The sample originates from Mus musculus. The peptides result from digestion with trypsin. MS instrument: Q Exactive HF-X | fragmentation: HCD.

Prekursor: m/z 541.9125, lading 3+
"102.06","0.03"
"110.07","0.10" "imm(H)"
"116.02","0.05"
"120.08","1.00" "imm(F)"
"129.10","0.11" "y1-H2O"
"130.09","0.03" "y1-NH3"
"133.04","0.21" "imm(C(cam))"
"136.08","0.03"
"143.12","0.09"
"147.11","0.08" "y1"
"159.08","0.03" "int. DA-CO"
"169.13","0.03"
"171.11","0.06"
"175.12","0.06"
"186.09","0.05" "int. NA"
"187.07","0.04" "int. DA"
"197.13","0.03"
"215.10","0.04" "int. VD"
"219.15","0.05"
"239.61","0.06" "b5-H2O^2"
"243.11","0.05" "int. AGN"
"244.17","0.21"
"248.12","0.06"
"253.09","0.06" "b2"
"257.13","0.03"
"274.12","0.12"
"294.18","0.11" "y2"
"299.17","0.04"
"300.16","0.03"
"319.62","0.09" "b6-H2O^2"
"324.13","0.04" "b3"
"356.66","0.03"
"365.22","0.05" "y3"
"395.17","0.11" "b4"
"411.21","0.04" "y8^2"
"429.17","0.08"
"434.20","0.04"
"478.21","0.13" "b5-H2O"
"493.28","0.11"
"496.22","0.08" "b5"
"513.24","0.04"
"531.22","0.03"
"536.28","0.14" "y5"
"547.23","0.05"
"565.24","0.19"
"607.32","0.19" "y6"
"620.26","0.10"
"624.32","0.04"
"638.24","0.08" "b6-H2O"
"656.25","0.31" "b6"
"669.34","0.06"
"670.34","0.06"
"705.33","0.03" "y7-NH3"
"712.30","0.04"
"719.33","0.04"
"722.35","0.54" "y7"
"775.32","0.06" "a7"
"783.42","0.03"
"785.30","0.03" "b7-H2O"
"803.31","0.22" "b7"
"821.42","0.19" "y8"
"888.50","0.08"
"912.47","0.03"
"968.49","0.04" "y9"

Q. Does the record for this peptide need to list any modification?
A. Reportable modification: yes; carbamidomethylation on C6.

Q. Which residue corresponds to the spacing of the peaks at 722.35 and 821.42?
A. The spacing of 99.07 matches valine (V), whose residue mass is 99.07.

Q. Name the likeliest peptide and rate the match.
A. HDAATC[Carbamidomethyl]FVDAGNAFK (confidence 0.99)

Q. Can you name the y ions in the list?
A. y1, y2, y3, y5, y6, y7, y8 and y9.